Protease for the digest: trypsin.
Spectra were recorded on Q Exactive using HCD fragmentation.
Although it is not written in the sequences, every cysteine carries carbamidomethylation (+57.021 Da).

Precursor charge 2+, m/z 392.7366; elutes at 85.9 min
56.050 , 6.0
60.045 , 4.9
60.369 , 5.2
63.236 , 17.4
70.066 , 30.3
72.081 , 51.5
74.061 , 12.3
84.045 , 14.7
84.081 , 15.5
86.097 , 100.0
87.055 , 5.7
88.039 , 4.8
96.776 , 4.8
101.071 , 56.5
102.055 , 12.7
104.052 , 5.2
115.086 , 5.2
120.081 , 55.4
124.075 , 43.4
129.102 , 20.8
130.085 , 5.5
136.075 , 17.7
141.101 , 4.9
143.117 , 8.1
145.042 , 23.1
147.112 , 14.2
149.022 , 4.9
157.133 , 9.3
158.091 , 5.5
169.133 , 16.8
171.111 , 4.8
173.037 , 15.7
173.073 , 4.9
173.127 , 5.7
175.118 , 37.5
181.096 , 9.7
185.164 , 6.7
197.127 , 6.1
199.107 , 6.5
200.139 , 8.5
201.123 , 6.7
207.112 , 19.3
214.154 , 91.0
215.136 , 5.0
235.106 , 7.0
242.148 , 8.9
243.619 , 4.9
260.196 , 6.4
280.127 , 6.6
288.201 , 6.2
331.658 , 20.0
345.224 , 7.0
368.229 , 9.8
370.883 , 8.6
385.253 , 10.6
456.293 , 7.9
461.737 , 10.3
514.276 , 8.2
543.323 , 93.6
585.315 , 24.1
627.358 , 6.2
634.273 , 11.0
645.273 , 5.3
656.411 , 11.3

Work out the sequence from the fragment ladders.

Precursor (2+) at m/z 392.7366: neutral mass 783.459 Da.

The y ladder begins at 19.018 (water plus a proton) and is read from the C-terminus:
y1 175.118: +156.100 = R
y2 288.201: +113.083 = L/I
y3 385.253: +97.052 = P
y4 456.293: +71.040 = A
y5 543.323: +87.030 = S
y6 656.411: +113.088 = L/I
Remainder from the last y ion to MH+: 128.05 = Q

The peptide matched here is QLSAPLR; its mass is calculated as 783.460 Da. The masses do not tell L from I, so that choice is not read from the ladders.

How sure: 99%
Matched peaks: imm. S (60.05); imm. P (70.07); imm. Q-NH3 (84.05); imm. L/I (86.10); a1 (101.07); y1-NH3 (158.09); internal LS-CO (173.13); y1 (175.12); internal LS (201.12); a2 (214.15); b2 (242.15); y2 (288.20); y3-NH3 (368.23); y3 (385.25); y4 (456.29); y5 (543.32); y6 (656.41)